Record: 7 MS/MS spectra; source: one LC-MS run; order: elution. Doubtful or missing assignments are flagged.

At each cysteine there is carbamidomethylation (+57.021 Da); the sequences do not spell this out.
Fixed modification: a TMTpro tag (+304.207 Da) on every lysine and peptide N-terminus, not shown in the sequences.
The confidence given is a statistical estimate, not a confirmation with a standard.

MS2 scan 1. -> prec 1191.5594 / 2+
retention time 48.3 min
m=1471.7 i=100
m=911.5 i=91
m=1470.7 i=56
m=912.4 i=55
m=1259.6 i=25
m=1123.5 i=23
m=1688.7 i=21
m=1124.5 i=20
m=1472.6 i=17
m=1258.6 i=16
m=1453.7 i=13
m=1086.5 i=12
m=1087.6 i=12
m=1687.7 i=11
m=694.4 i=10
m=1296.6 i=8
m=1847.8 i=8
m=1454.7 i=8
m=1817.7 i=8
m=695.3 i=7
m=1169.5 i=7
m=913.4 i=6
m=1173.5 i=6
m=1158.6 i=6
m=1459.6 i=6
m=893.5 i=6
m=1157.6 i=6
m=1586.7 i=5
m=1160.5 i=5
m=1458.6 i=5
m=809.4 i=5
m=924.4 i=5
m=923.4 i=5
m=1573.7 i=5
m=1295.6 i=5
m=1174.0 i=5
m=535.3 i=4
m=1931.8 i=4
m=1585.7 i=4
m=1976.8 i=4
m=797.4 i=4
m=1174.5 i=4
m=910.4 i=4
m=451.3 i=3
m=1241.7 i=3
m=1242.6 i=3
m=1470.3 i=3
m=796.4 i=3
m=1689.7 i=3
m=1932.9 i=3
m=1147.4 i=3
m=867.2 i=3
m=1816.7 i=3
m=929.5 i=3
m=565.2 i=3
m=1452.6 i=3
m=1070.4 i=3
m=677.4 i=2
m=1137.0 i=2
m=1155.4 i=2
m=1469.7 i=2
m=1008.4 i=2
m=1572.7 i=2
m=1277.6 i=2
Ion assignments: {"y1 +K": 451.3, "y3 +EN": 694.4, "y4 +D": 809.4, "y5 +N[Deamidated]": 924.4, "y6 +Y": 1087.6, "y7 +A": 1158.6, "y8 +T": 1259.6, "y10 +PD": 1471.7, "y11 +D": 1586.7, "y12 +T": 1687.7, "y13 +C": 1847.8, "y14 +E": 1976.8, "b2 +TE": 535.3, "b3 +C": 695.3, "b4 +T": 796.4, "b5 +D": 911.5, "b6 +P": 1008.4, "b7 +D": 1123.5, "b9 +TA": 1295.6, "b10 +Y": 1458.6, "b11 +N[Deamidated]": 1573.7, "b12 +D": 1688.7, "b13 +E": 1817.7, "b14 +N": 1931.8, "y8-H2O": 1241.7, "y10-H2O": 1453.7, "b5-H2O": 893.5, "b9-H2O": 1277.6, "b5 13C": 912.4, "b7 13C": 1124.5, "b10 13C": 1459.6, "y10 13C": 1472.6, "b12 13C": 1689.7, "b14 13C": 1932.9}
Putative peptide: TECTDPDTAYN[Deamidated]DENK, probability 70%; TECTDPDTAYNDENK picked at isotope +1, probability 20%

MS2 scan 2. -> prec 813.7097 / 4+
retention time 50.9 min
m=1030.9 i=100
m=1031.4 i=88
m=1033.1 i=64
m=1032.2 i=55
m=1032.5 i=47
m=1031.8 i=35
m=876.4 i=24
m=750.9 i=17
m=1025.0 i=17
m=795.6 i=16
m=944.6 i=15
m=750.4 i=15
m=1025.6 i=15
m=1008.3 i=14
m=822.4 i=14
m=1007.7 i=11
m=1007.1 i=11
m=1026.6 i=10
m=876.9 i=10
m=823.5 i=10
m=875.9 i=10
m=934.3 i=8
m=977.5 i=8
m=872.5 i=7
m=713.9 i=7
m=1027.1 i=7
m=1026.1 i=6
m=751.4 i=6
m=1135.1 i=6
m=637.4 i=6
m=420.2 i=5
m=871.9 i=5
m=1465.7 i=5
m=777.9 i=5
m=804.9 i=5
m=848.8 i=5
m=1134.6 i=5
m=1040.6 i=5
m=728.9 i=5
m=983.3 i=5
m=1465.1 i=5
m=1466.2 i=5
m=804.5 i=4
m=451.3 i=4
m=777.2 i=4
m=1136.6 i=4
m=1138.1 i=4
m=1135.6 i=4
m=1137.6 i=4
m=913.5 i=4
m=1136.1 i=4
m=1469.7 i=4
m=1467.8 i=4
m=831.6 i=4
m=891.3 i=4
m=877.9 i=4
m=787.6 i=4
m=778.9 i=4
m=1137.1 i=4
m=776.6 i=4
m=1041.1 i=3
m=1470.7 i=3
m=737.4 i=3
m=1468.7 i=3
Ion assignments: {"y1 +K": 451.3, "y3 +GE": 637.4, "y11^2+": 876.4, "y19^3+": 944.6, "b1 +D": 420.2, "b5": 822.4, "b9^2+": 750.9, "b15-H2O^2+": 1025.0}
Putative peptide: DSLSDTGSKPVEQGGNKGEK picked at isotope +2, probability 90%

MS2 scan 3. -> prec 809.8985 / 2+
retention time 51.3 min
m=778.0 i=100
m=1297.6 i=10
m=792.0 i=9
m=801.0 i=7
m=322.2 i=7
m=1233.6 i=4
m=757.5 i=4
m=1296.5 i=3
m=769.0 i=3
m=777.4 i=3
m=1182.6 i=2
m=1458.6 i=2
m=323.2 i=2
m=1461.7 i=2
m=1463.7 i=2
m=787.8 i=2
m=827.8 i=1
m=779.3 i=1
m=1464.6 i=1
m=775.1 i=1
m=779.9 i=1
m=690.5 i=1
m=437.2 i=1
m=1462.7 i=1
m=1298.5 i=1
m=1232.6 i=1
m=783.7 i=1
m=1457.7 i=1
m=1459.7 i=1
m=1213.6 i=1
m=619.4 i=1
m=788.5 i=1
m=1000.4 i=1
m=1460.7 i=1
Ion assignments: {"y2 +FR": 322.2, "y3 +D": 437.2, "b10": 1296.5}
Putative peptide: TNVATM[Oxidation]GADDFR picked at isotope +1, probability 70%

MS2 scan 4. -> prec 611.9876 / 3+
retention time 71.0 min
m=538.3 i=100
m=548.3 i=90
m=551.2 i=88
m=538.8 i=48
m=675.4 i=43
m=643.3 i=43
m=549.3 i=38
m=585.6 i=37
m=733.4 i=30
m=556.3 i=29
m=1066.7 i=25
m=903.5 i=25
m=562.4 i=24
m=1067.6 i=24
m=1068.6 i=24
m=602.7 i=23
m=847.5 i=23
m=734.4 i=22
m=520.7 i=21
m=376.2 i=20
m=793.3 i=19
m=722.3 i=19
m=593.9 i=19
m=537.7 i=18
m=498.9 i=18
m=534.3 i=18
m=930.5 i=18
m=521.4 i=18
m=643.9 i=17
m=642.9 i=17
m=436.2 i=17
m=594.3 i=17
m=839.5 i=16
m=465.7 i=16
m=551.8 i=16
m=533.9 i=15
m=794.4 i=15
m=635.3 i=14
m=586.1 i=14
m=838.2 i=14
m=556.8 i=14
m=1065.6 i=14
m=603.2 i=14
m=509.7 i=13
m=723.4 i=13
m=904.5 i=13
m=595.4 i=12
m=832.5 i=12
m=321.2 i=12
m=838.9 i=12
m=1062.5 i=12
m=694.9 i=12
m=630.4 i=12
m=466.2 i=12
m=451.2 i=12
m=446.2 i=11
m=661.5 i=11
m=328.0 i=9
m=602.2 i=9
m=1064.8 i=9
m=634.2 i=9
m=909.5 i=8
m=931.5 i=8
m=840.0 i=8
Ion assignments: {"y4": 446.2, "y6 +FE": 722.3, "y7 +A": 793.3, "y8 +H": 930.5, "y8^2+": 465.7, "y10^2+ +VA": 551.2, "y12^2+ +LA": 643.3, "b4": 733.4, "b5 +V": 832.5, "b6 +A": 903.5, "b7^2+ +H": 520.7, "b8^2+ +A": 556.3, "b6 13C": 904.5, "y8 13C": 931.5}
Putative peptide: DELAVAHAFEAAER picked at isotope +1, probability 99%

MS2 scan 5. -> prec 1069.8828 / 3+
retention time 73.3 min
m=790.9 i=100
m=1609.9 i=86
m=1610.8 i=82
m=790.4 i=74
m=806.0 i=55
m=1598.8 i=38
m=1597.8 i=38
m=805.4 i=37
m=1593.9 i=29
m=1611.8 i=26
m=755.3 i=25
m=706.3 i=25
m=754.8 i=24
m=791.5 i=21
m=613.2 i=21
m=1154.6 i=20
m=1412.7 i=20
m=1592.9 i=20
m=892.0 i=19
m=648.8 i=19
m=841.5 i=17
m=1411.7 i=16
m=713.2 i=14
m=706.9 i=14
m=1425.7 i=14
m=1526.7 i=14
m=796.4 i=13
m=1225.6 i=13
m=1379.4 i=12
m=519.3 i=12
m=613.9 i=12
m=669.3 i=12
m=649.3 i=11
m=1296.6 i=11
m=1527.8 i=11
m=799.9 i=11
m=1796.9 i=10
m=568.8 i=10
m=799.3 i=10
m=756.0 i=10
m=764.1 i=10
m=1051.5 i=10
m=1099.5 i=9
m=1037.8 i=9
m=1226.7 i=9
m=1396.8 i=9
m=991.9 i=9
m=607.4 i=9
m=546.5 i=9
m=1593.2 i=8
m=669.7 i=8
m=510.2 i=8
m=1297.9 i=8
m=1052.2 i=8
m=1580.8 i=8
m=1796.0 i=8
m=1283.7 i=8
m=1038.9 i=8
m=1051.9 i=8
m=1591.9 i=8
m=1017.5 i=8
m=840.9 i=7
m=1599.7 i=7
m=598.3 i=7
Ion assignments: {"y2 +FK": 598.3, "y3 +A": 669.3, "y7": 1099.5, "y11": 1411.7, "y11^2+": 706.3, "y13 +PT": 1609.9, "y13^2+": 805.4, "y14^2+ +A": 840.9, "y17^2+ +AET": 991.9, "b3 +TSN": 607.4, "b8": 1154.6, "b9 +A": 1225.6, "b11 +AE": 1425.7, "b12 +T": 1526.7, "b13 +A": 1597.8, "b13^2+": 799.9, "b15 +PT": 1796.0, "y13-H2O": 1591.9, "y13-H2O^2+": 796.4, "b13-NH3": 1580.8, "b13-H2O^2+": 790.4, "b10 or y10-H2O": 1296.6, "b9 13C": 1226.7, "b12 13C": 1527.8, "b13 13C": 1598.8, "y13 13C": 1610.8, "b15 13C": 1796.9}
Putative peptide: TSNPYTSVAAETAPTPSGADESVAFK picked at isotope +1, probability 90%

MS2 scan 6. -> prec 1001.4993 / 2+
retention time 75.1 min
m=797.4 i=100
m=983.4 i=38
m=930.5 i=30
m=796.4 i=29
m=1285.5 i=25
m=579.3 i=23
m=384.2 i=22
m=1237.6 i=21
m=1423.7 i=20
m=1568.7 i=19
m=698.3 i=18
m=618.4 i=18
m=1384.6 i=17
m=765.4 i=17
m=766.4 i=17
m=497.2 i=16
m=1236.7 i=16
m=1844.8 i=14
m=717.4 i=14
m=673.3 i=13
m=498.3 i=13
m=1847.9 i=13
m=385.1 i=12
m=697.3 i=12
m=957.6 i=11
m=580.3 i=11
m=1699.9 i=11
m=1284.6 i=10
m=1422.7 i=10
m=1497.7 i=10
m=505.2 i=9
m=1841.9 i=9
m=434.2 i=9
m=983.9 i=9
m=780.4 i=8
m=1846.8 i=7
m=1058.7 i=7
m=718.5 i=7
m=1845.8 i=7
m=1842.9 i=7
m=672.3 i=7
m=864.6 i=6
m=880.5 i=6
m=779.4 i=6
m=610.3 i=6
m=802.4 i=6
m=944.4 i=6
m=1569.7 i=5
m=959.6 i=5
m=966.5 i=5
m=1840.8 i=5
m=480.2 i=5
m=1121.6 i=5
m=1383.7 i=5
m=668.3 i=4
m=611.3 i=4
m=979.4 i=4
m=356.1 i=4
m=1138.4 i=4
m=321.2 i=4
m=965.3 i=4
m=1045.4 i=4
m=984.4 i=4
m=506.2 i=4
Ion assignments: {"y4": 579.3, "y6 +AD": 765.4, "y7 +D": 880.5, "y10 +FEQ": 1284.6, "y11 +V": 1383.7, "b1 +E": 434.2, "b3 +AL": 618.4, "b4 +V": 717.4, "b5 +F": 864.6, "b7 +EQ": 1121.6, "b8 +D": 1236.7, "b10 +AD": 1422.7, "b2 or y8^2+": 505.2, "y4 13C": 580.3, "b4 13C": 718.5}
Putative peptide: EALVFEQDADFEQR picked at isotope +1, probability 85%

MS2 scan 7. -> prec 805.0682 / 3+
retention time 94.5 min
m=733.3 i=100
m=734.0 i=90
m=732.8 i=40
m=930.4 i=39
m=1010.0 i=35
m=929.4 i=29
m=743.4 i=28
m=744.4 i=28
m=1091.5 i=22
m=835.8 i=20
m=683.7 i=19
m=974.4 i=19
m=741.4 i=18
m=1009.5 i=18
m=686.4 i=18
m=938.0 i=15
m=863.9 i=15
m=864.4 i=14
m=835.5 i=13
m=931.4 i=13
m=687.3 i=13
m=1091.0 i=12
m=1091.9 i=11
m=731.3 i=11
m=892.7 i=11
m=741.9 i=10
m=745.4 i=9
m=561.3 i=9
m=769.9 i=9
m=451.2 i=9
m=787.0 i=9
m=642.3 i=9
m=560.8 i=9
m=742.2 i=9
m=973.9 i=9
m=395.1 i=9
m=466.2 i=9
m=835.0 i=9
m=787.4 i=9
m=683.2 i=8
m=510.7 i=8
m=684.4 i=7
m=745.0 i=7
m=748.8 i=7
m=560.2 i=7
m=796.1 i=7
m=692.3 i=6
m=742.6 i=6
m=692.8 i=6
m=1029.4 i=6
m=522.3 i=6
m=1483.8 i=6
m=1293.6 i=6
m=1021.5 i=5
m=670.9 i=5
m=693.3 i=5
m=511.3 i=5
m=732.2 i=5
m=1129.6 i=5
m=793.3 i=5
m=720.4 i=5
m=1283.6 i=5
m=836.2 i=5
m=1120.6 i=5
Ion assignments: {"y3 +YGR": 395.1, "y4 +A": 466.2, "y6 +GY": 686.4, "y7 +G": 743.4, "y8 +W": 929.4, "y10 +TV": 1129.6, "b9^2+": 642.3, "b10^2+ +T": 692.3, "b11^2+ +V": 741.9, "b12^2+ +W": 835.0, "b13^2+ +G": 863.9, "b15^2+ +GY": 973.9, "b16^2+ +A": 1009.5, "b17^2+ +Y": 1091.0, "y14-H2O^2+": 787.4, "b11-H2O^2+": 733.3}
Putative peptide: TDADLAEVYTVWGGYAYGR picked at isotope +2, probability 90%

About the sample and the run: The material is from Streptomyces formicae. Sample conditions: material: whole-cell biomass; medium: SFM agar; time: 5 days growth. The peptides result from digestion with trypsin. Fragmentation: CID; instrument: Orbitrap Eclipse. The fragment scans are low resolution (about ±0.5 m/z).